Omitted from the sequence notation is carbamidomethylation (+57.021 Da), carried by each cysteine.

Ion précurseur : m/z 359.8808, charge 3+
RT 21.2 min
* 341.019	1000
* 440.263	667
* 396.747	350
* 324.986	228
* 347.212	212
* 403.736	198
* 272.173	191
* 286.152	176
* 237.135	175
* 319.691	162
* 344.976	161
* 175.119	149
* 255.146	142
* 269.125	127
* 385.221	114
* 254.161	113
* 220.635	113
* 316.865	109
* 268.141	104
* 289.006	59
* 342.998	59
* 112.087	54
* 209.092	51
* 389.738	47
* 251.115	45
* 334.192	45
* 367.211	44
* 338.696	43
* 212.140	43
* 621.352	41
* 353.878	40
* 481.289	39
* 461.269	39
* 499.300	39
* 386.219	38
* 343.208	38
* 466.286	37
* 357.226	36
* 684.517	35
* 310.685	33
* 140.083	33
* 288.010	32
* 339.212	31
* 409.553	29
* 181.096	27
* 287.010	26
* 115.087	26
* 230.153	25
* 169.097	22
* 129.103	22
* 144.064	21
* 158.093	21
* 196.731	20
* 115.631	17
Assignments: 175.119 (y1), 272.173 (y2), 343.208 (y3), 440.263 (y4), 220.635 (y4(2+)), 347.212 (y6(2+)), 396.747 (y7(2+)), 316.865 (y8(3+)), 286.152 (b2), 385.221 (b3), 319.691 (b5(2+)), 403.736 (b7(2+)), 158.093 (y1-17), 254.161 (y2-18), 255.146 (y2-17), 338.696 (y6-17(2+)), 466.286 (y8-17(2+)), 268.141 (b2-18), 269.125 (b2-17), 367.211 (b3-18), 621.352 (b5-17), 310.685 (b5-18(2+)), 357.226 (a3), 353.878 (parent-18(3+)), 169.097 (PA internal), 112.087 (imm. R-17)
Possible sequences:
1) ERVPRPAPR: 0.99
Mods: none
Precursor error: +0.2 ppm
Share of listed intensity explained: 58%
Order not shown by the fragments: P4-R5

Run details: The sample under study is from Homo sapiens. Protein cleavage by trypsin. The fragmentation method was HCD.